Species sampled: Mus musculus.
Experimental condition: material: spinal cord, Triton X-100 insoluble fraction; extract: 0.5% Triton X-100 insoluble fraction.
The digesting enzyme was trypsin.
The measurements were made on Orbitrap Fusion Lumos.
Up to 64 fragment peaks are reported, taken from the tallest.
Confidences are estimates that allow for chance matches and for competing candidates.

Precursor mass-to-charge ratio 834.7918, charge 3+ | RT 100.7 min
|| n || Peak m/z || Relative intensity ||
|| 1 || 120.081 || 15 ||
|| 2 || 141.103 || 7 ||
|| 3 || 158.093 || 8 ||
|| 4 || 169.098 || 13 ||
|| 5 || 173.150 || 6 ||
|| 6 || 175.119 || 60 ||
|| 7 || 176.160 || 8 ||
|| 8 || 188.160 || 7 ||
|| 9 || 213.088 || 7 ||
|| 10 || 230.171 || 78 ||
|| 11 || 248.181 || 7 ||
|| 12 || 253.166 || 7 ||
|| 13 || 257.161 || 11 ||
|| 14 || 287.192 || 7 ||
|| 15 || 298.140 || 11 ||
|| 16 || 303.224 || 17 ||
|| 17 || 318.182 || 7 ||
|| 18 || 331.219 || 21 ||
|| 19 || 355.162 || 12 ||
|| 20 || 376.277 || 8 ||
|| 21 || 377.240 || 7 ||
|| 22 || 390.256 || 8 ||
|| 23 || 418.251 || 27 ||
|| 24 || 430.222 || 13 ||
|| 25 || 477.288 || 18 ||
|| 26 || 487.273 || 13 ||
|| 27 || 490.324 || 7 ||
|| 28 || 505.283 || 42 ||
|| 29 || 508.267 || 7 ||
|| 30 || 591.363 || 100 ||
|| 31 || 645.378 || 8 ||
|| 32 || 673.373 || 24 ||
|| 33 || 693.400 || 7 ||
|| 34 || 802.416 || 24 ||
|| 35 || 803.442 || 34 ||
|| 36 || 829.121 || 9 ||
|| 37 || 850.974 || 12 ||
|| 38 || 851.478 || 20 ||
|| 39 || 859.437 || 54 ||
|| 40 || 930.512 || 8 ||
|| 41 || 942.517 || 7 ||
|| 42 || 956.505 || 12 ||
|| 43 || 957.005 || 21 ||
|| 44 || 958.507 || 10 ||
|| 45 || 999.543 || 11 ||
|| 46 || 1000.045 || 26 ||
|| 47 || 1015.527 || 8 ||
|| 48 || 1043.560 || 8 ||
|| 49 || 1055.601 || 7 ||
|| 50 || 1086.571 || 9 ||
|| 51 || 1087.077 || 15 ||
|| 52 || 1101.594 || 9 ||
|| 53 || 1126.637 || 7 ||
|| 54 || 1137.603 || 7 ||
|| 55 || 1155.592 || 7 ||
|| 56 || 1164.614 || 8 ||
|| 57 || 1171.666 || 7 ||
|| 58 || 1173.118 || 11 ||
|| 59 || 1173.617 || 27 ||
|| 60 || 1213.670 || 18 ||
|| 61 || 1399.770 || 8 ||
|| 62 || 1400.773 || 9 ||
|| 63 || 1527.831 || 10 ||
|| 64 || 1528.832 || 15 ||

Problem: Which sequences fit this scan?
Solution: (tmt)-TSSPAQ(deam)GVGASVSALRPDLGFVR
Confidence: 0.99

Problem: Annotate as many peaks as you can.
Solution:
* 591.363 = y5
* 230.171 = tag ion
* 175.119 = y1
* 859.437 = b7
* 505.283 = b3
* 803.442 = y7
* 418.251 = b2
* 802.416 = b6
* 673.373 = b5
* 331.219 = b1
* 957.005 = b18(2+) iso1
* 851.478 = y17(2+) iso1
* 477.288 = a3
* 1213.670 = y11-NH3
* 303.224 = a1
* 120.081 = imm(F)
* 1528.832 = y15-NH3 iso1
* 169.098 = int. PA
* 487.273 = b3-H2O
* 355.162 = int. PAQ(deam)G
* 956.505 = b18(2+)
* 850.974 = y17(2+)
* 257.161 = y2-NH3
* 298.140 = int. PAQ(deam)
* 999.543 = y20(2+)
* 1527.831 = y15-NH3
* 958.507 = b8
* 1400.773 = y13-NH3 iso1
* 1086.571 = b10
* 829.121 = p-NH3(3+)
* 1015.527 = b9
* 390.256 = a2
* 158.093 = y1-NH3
* 1399.770 = y13-NH3
* 645.378 = a5
* 930.512 = a8
* 1055.601 = y9-NH3
* 942.517 = y8-NH3
* 1126.637 = y10-NH3
* 141.103 = int. PA-CO
* 318.182 = int. LGF
* 1155.592 = b11-H2O
* 213.088 = int. PD

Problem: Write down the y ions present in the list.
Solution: y1, y5, y7, y17 and y20.

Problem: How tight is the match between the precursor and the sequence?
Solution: theoretical_mz=834.7886; error=+3.8 ppm.